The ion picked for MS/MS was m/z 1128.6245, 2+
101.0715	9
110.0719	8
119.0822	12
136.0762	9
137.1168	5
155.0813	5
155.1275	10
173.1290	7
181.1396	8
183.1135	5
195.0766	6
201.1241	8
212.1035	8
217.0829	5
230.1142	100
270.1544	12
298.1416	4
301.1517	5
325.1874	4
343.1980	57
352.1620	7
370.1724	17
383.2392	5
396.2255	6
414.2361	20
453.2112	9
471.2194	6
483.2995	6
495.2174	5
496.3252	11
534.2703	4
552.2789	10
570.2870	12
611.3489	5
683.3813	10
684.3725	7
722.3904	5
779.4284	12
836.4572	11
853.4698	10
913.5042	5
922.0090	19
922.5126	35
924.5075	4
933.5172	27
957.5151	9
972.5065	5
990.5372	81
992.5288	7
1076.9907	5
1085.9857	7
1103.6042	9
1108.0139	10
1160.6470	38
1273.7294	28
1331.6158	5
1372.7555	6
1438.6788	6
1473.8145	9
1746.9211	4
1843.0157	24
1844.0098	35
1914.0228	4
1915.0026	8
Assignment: TQIAPGSQTVLGIGPGPADLIDK(+8)
ID confidence: near certain
Not ruled out: -
Modifications: a heavy SILAC label on K23 | Molecular formula: C93[13C]6H166N24[15N]2O33 | Calculated mass: 2255.2253 Da | Intensity explained: 73% | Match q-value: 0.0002 | Residues whose order the peaks leave open: T1-Q2, P5-V10, G12-I13, G16-A18
Assigned peaks:
b2 230.1142
y10 990.5372
b3 343.1980
y12 1160.6470
y19^2 isotope 922.5126
y19 isotope 1844.0098
y13 1273.7294
y9 933.5172
y19 1843.0157
b4 414.2361
y19^2 922.0090
PGSQ internal 370.1724
PGSQTV internal 570.2870
y2 270.1544
y4 496.3252
y8 836.4572
y1 155.1275
y20^2 957.5151
imm(Q) 101.0715
b2-H2O 212.1035
TV internal 201.1241
TV-CO internal 173.1290
PGSQT internal 471.2194
b4-H2O 396.2255
TV-H2O internal 183.1135
y5 611.3489
y3 383.2392
y1-H2O 137.1168
y19-NH3^2 913.5042
PG internal 155.0813
b3-H2O 325.1874
y20 1914.0228

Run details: Material from Homo sapiens was analysed. Experimental condition: strain: SNU-16; material: cells; health: stomach cancer; fraction: fraction 6. The peptides result from digestion with trypsin. Spectra were recorded on Q Exactive using HCD fragmentation.